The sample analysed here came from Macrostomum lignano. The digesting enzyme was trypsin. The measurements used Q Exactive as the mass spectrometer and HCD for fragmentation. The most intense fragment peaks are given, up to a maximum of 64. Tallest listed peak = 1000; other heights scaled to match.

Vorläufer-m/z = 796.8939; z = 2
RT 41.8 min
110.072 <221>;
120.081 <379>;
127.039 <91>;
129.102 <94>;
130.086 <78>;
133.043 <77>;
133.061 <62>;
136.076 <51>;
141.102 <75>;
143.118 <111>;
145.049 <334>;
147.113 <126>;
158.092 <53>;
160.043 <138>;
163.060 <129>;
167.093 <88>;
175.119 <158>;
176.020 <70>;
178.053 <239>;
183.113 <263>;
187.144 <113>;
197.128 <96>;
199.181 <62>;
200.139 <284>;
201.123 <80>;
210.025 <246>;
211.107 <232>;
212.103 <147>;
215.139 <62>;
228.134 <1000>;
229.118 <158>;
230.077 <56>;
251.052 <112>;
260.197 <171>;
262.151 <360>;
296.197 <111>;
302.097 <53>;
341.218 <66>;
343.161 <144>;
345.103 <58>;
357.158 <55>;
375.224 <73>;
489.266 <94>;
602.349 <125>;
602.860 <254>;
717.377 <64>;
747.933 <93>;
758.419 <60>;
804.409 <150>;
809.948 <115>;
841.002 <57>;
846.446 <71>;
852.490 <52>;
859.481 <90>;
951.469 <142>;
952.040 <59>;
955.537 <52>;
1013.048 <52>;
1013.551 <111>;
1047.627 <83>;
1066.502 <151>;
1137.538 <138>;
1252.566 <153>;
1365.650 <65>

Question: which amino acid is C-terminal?
That is lysine (K).

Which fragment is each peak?
228.134 -> b2 | 120.081 -> immonium F | 200.139 -> a2 | 211.107 -> b2-NH3 | 260.197 -> y2 | 1252.566 -> y11 | 1066.502 -> y9 | 804.409 -> y7 | 343.161 -> int. NLD | 951.469 -> y8 | 1137.538 -> y10 | 147.113 -> y1 | 602.349 -> y5 | 129.102 -> y1-H2O | 489.266 -> y4 | 130.086 -> y1-NH3 | 375.224 -> y3 | 341.218 -> b3 | 1365.650 -> y12 | 717.377 -> y6 | 302.097 -> int. DAD

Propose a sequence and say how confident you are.
  LNLDADFSDLNDIK: 99%

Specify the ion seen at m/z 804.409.
The identity of the m/z 804.409 peak is y7: the last 7 residues (SDLNDIK), charge 1+.

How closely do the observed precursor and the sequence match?
Error in ppm: +0.2 (calculated m/z 796.8938).

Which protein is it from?
Vitellogenin domain-containing protein (BOX15_Mlig024341g3, A0A267GF58), residues 961 to 974; number of other genes with the same peptide: 4.

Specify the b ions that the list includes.
b2 and b3.